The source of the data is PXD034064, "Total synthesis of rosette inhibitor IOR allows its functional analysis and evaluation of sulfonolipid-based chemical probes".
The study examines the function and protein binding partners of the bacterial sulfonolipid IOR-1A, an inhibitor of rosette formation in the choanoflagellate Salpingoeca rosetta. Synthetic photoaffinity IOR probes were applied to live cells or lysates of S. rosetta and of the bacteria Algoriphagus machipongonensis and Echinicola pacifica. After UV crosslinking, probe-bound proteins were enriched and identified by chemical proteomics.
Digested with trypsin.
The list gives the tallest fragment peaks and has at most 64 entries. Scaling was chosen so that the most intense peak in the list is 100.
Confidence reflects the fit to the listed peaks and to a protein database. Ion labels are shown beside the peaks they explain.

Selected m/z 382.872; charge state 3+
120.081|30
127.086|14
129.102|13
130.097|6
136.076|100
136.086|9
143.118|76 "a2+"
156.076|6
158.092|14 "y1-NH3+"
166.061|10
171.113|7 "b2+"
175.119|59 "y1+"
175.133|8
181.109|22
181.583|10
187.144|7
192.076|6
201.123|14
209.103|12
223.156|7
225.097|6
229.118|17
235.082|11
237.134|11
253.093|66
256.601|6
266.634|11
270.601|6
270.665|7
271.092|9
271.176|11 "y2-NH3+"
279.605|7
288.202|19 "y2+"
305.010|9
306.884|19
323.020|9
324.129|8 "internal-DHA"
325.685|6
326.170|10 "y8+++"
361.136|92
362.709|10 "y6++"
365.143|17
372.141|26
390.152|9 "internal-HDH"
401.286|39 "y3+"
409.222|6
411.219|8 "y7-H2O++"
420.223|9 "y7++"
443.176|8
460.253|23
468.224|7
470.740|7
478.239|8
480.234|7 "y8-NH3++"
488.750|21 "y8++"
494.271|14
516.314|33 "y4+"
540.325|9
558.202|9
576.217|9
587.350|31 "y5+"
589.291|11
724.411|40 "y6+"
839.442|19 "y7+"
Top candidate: AVHDHADILR
Probability correct: 99%
Formula: C49H79N17O15 | Calculated mass: 1145.5942 Da | Matched intensity: 37% | Cleavages seen: 8 of 9 | Protein: Glutamine synthetase (glnA, A0A918PZ59) | Position in protein: 365-374 | Taxon: Echinicola pacifica | Neutral mass: 1145.594 Da | Order taken from the database: A1-V2